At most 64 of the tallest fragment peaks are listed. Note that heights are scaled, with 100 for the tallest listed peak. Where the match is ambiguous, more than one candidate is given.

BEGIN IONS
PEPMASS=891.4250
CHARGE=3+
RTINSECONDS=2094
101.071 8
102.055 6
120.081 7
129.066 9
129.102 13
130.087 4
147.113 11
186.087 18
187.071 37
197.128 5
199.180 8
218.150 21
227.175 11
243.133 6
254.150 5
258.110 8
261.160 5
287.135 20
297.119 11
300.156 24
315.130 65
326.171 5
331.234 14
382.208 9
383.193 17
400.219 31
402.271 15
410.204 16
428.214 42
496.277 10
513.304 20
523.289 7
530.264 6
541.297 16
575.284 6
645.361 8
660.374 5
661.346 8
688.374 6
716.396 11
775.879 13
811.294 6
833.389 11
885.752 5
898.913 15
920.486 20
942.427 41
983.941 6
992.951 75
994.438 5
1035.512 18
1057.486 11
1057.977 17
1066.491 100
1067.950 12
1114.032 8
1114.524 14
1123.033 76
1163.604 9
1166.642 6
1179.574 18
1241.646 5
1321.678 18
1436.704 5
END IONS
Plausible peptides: {"GAGEILFTSMDNDGTKDGFANEALAK": "confident, 99%"}
Modifications: none | Calculated mass: 2671.2436 Da | Precursor mass error: +3.6 ppm | Cleavages seen: 21 of 25 | Protein's organism: Cellulophaga lytica | Order taken from the database: G1-A2, G14-T15, G18-F19, N21-E22
Assigned peaks: 147.11 = y1 | 218.15 = y2 | 331.23 = y3 | 402.27 = y4 | 645.36 = y6 | 716.40 = y7 | 920.49 = y9 | 1035.51 = y10 | 1163.60 = y11 | 1321.68 = y13 | 661.35 = y13²⁺ | 1436.70 = y14 | 775.88 = y15²⁺ | 833.39 = y16²⁺ | 898.91 = y17²⁺ | 942.43 = y18²⁺ | 992.95 = y19²⁺ | 1066.49 = y20²⁺ | 1123.03 = y21²⁺ | 1179.57 = y22²⁺ | 129.07 = b2 | 186.09 = b3 | 315.13 = b4 | 428.21 = b5 | 541.30 = b6 | 688.37 = b7 | 129.10 = y1-H2O | 130.09 = y1-NH3 | 513.30 = y5-H2O | 983.94 = y19-H2O²⁺ | 1057.49 = y20-H2O²⁺ | 1057.98 = y20-NH3²⁺ | 1114.03 = y21-H2O²⁺ | 1114.52 = y21-NH3²⁺ | 297.12 = b4-H2O | 410.20 = b5-H2O | 523.29 = b6-H2O | 101.07 = a2 | 287.14 = a4 | 400.22 = a5 | 660.37 = a7 | 885.75 = parent-NH3³⁺ | 187.07 = int(GE) | 199.18 = int(IL-CO) | 227.18 = int(IL) | 243.13 = int(EI) | 258.11 = int(AGE) | 261.16 = int(LF) | 300.16 = int(GEI) | 102.06 = imm E | 120.08 = imm F

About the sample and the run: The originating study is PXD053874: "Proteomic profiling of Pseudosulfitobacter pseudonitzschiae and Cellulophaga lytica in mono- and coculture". The study's record names Cellulophaga lytica and Pseudosulfitobacter pseudonitzschiae. Enzymatic digestion was performed using trypsin. Instrument: Orbitrap Exploris 480 (fragmentation by HCD).